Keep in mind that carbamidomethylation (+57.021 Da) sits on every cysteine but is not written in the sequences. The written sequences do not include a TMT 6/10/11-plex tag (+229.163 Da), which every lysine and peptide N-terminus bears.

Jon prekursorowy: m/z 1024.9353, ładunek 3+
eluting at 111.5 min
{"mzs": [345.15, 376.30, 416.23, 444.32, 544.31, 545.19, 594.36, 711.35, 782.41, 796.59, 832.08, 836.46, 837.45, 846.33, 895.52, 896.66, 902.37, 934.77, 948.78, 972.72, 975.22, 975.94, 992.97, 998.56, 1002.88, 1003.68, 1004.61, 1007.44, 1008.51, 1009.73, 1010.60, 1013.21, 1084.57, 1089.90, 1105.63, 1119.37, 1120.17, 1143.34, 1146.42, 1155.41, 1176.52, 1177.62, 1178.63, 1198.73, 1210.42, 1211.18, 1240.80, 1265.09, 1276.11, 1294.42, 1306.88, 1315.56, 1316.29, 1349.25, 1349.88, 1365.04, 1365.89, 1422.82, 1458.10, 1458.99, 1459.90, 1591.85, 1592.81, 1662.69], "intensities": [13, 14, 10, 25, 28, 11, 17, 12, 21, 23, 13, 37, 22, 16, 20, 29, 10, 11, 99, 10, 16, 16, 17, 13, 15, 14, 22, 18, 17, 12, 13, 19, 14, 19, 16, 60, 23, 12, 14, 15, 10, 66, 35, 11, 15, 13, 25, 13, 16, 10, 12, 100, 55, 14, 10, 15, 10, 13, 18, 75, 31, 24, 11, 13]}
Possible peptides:
1) DVPIGAIICITVGKPEDIEAFK - 0.99
Modifications: only the fixed ones
Mass error: +9.5 ppm
Matched intensity: 52%
Bonds covered: 14 of 21
Measured neutral mass: 3071.784 Da
Identified fragments:
mz,ion
345.15,b1
376.30,y1
416.23,a2
444.32,b2
594.36,y3
711.35,b5
782.41,b6
796.59,y10(2+)
836.46,y5
837.45,y5+i
846.33,y11(2+)
895.52,b7
896.66,y12(2+)
948.78,b14(2+)
1089.90,y15(2+)
1119.37,b17(2+)
1146.42,y16(2+)
1177.62,y8
1178.63,y8+i
1210.42,y18(2+)
1276.11,b20(2+)
1315.56,y20(2+)
1349.25,b21(2+)
1365.04,y21(2+)
1591.85,y10
1592.81,y10+i

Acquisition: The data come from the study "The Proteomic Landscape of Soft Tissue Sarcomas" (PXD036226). The sample under study is from Homo sapiens. FFPE deparaffinisation, heat lysis, FASP trypsin digestion, TMT 11-plex labelling with pooled reference (131C), high-pH reversed-phase fractionation into 10 fractions, nanoLC on C18 50 cm, Orbitrap Fusion Lumos SPS-MS3. The proteins underwent trypsin digestion. Fragment spectra were generated by CID and measured on Orbitrap Fusion Lumos. MS2 resolution: low (0.5 m/z tolerance).